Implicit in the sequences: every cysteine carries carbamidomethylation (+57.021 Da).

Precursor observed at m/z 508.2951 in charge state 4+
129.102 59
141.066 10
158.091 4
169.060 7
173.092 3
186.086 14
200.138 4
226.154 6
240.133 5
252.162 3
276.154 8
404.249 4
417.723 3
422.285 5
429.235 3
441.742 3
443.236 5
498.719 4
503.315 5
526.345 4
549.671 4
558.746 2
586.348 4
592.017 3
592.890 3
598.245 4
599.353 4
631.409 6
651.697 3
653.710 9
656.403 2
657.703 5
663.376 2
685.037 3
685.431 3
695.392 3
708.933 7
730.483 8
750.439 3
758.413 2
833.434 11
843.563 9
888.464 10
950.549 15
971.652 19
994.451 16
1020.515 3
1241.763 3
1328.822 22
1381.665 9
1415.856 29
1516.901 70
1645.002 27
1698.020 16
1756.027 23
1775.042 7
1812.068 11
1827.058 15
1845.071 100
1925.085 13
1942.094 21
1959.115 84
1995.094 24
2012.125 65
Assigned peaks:
ion	m/z
a2	158.091
b2-NH3	169.060
b2	186.086
y4²⁺	252.162
y2	276.154
y3	404.249
y7²⁺	422.285
y4	503.315
y16³⁺	592.017
y10²⁺	592.890
y5	631.409
y18³⁺	653.710
y12-NH3²⁺	656.403
y6	730.483
y14-NH3²⁺	750.439
y7	843.563
y8	971.652
y12	1328.822
y13	1415.856
y14	1516.901
y15	1645.002
y16-H2O	1756.027
y17-H2O	1827.058
y17	1845.071
y18-NH3	1942.094
y18	1959.115
Best match: ANAEKTSGSNVKIVKVKKE
Confidence: 0.99
Theoretical neutral mass: 2029.1532 Da; Matched intensity: 58%; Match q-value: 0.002; Protein match: ATP synthase F(1) complex subunit epsilon, mitochondrial (ATP5F1E, P56381); Position in protein: 33-51; Observed mass: 2029.151 Da; Residues whose order the peaks leave open: G8-S9, N10-V11, K18-E19

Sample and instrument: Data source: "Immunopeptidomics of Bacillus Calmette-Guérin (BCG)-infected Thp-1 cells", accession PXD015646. Conditions of this sample: organism: Homo sapiens infected with Mycobacterium bovis BCG; strain: THP-1; material: macrophage-like cells (PMA-differentiated); treatment: infection with BCG-GFP; extract: HLA class I-bound peptides (W6/32 immunoprecipitation); fraction: pooled odd HPLC fractions. Digestion: none; peptides measured without protease treatment. Run on Orbitrap Fusion Lumos.